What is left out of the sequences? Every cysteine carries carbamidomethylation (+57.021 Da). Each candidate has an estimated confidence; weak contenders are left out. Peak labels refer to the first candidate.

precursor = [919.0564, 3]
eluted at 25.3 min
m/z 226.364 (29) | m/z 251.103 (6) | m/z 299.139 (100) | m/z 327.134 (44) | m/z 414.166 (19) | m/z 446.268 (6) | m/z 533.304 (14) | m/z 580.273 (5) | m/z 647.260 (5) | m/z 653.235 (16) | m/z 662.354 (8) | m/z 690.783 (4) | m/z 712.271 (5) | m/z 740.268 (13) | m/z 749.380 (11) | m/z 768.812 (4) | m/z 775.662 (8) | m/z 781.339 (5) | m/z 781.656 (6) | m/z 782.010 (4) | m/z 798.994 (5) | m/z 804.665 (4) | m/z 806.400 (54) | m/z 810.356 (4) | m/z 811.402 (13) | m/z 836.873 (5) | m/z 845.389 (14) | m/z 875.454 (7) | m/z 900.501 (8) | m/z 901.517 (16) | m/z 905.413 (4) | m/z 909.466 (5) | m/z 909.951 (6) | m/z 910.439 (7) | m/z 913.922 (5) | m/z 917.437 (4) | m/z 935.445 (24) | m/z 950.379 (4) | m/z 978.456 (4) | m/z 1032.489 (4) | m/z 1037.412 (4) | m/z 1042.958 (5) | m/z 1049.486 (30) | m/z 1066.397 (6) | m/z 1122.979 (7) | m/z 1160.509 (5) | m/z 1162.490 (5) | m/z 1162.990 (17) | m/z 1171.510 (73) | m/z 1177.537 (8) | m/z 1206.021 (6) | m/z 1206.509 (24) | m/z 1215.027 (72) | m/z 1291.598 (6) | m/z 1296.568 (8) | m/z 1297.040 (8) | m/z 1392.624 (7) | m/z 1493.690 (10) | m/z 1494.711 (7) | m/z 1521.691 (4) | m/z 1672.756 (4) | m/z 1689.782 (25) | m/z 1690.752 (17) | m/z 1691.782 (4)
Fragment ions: 446.27: y4, 533.30: y5, 662.35: y6, 749.38: y7, 806.40: y8, 935.45: y9, 1049.49: y10, 1177.54: y11, 1291.60: y12, 1392.62: y13, 1521.69: y14, 1689.78: y16, 845.39: y16(2+), 913.92: y17(2+), 978.46: y18(2+), 1042.96: y19(2+), 1122.98: y20(2+), 1171.51: y21(2+), 781.34: y21(3+), 1215.03: y22(2+), 1296.57: y23(2+), 327.13: b2, 414.17: b3, 1066.40: b8, 917.44: y9-H2O, 1160.51: y11-NH3, 580.27: y11-H2O(2+), 1672.76: y16-NH3, 836.87: y16-NH3(2+), 905.41: y17-NH3(2+), 1162.49: y21-H2O(2+), 1162.99: y21-NH3(2+), 1206.02: y22-H2O(2+), 1206.51: y22-NH3(2+), 653.24: b5-H2O, 299.14: a2, 251.10: internal YS
Top hit: YYSPCEEHPAETNQNEGSESGTIR
Match probability: 99%
PTMs: only the fixed ones
Molecular formula: C113H167N33O46S
Monoisotopic mass: 2754.1464 Da
Matched intensity: 76%
Cleavages seen: 19 of 23
Organism: Homo sapiens
Measured neutral mass: 2754.147 Da
Stretches of unproven order: P9-A10, G21-R24

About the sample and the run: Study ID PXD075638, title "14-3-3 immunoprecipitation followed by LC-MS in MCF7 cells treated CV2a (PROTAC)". The sample material stems from Homo sapiens. Sample details: strain: MCF7; material: cells; extract: pan-14-3-3 immunoprecipitation. Digested with trypsin. The instrument was Orbitrap Exploris 480, and the fragmentation method was HCD.